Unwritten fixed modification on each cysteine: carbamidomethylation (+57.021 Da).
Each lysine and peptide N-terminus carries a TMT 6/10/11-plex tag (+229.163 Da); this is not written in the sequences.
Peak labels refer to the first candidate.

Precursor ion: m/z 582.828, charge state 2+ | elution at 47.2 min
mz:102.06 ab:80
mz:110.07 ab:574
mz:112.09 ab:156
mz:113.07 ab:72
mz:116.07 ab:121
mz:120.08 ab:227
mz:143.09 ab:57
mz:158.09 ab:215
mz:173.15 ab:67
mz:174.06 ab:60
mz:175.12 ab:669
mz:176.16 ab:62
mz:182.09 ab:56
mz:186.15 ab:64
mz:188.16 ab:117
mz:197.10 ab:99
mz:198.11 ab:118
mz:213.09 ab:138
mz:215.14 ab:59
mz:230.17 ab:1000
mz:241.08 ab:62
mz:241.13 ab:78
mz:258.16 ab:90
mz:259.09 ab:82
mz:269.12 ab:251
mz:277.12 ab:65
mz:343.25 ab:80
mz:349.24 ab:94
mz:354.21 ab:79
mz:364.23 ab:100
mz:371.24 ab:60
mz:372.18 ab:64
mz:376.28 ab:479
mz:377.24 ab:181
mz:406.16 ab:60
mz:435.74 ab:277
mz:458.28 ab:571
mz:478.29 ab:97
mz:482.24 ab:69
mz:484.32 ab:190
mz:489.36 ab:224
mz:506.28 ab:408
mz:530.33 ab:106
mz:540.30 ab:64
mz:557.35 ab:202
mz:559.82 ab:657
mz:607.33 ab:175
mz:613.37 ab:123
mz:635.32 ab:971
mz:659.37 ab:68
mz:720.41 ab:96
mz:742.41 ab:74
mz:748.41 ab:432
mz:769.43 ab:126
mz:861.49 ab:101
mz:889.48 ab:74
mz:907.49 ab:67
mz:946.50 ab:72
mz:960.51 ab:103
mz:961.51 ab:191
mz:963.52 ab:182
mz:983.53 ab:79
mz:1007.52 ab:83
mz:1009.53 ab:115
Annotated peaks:
y(1) +R	175.12
y(5)	659.37
b(1) +F	377.24
b(2) +E	506.28
b(4) +LE	748.41
b(5) +I	861.49
y(1)-NH3	158.09
a(1)	349.24
a(2)	478.29
a(4)	720.41
ELE internal	372.18
imm(E)	102.06
imm(R-NH3)	112.09
imm(F)	120.08
whole tag	230.17
Leading candidate: FELEIER (prob. 0.80); else FEIEIER (prob. 0.05); else FEELIER (prob. 0.05)
Observed mass: 1163.641 Da

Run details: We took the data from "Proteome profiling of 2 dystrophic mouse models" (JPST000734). The sample under study is from Mus musculus. Conditions of this sample: strain: C57BL/6 background; material: tibialis anterior muscle; health: mixed: healthy and Duchenne muscular dystrophy models; time: 80 weeks of age; multiplexed genotypes: wild type, mdx, mdx52 (3 mice each); fraction: IEF fraction 46. The proteins had been digested by trypsin. Setup: Q Exactive, HCD.